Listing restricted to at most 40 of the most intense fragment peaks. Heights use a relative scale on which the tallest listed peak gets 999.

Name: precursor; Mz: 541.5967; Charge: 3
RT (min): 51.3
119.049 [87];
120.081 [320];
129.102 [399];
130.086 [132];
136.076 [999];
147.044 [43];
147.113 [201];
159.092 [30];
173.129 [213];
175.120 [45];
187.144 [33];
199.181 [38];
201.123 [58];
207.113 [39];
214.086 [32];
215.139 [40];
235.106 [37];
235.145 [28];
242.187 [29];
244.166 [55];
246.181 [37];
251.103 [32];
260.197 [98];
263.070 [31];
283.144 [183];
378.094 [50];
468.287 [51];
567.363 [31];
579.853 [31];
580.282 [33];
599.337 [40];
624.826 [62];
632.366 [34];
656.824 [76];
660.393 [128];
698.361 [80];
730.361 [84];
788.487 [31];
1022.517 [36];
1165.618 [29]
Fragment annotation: {"Imm-F": 120.081, "y1-H2O": 129.102, "y1-NH3": 130.086, "Imm-Y": 136.076, "y1": 147.113, "y3^2+": 187.144, "int(TI)": 215.139, "y2-H2O": 242.187, "y2": 260.197, "int(M[Oxidation]D)": 263.070, "a2": 283.144, "int(M[Oxidation]DD)": 378.094, "y8^2+": 468.287, "y11-CH4SO^2+": 624.826, "y11^2+": 656.824, "y6": 660.393, "y12-CH4SO^2+": 698.361, "y12^2+": 730.361, "y7": 788.487, "y10": 1165.618}
Proposed peptide: YFM[Oxidation]DDFKGETILK, probability 99%
Modifications: oxidation on M3; Precursor mass error: -0.9 ppm; Matched intensity: 76%; Bond coverage: 9 of 12; Neutral mass: 1621.768 Da; Residues the ladder does not order: G8-T10

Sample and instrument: The sample is from Maribacter sp. MAR_2009_72. Recorded for this sample: strain: MAR_2009_72 (DSM 29384); material: cells; medium: HaHa_100V with 0.3 g/L casamino acids; treatment: galactose; dose: 2 g/L; time: harvest at OD600 0.25. Cleaved with trypsin. Acquisition: HCD on Q Exactive HF.